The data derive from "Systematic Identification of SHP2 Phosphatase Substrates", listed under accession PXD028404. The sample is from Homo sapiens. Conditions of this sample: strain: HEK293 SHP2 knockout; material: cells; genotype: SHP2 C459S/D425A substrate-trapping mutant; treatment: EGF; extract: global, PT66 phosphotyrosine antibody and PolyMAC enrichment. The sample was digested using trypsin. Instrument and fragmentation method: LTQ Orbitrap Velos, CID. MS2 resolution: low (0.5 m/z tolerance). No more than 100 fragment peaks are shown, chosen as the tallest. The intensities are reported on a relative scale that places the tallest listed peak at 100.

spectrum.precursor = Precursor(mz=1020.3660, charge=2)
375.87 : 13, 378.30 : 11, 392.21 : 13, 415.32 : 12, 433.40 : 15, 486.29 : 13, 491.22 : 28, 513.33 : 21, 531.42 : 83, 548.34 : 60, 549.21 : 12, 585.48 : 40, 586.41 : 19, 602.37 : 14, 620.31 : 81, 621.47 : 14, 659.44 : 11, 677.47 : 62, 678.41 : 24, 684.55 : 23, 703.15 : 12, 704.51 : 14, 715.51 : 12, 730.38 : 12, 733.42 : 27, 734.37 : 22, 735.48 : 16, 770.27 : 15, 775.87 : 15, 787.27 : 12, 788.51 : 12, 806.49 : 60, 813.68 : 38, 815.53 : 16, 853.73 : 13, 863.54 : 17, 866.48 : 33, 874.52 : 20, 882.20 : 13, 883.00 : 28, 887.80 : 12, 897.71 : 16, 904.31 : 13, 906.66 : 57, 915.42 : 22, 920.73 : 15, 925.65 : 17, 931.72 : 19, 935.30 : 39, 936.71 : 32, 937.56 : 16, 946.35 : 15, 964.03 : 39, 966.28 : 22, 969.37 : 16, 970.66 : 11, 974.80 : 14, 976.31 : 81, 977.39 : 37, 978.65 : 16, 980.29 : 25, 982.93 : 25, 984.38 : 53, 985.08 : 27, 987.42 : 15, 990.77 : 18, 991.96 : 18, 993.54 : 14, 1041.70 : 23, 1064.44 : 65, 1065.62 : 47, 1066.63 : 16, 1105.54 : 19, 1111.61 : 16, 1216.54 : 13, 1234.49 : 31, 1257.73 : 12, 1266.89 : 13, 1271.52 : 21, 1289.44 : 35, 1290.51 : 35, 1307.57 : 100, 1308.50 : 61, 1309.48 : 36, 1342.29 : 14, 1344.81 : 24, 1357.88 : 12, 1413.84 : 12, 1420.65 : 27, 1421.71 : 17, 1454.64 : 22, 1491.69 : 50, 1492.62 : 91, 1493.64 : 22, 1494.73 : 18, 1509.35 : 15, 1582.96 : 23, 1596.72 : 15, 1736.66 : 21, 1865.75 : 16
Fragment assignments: 1307.57: y9 | 1492.62: b11 | 620.31: b5 | 976.31: b7 | 1064.44: y8 | 677.47: y5 | 1308.50: y9 isotope | 806.49: y6 | 548.34: y4 | 906.66: y13^2 | 1065.62: y8 isotope | 964.03: y14^2 | 935.30: y7 | 977.39: b7 isotope | 1234.49: b9 | 491.22: b4 | 1420.65: y10 | 733.42: b6 | 678.41: y5 isotope | 1493.64: b11 isotope | 1736.66: b13 | 1105.54: b8 | 1421.71: y10 isotope | 1865.75: b14 | 433.40: y3 | 602.37: b5-H2O | 621.47: b5 isotope | 1216.54: b9-H2O | 415.32: y3-H2O | 549.21: y4 isotope
Leading candidate: [+42.0106]-ADFDEIY[+79.9663]EEEEDEER
Chance of being right: 99%
Theoretical neutral mass: 2038.7205 Da
Precursor mass error: -1.5 ppm
Intensity explained: 46%
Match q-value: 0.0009
Measured neutral mass: 2038.717 Da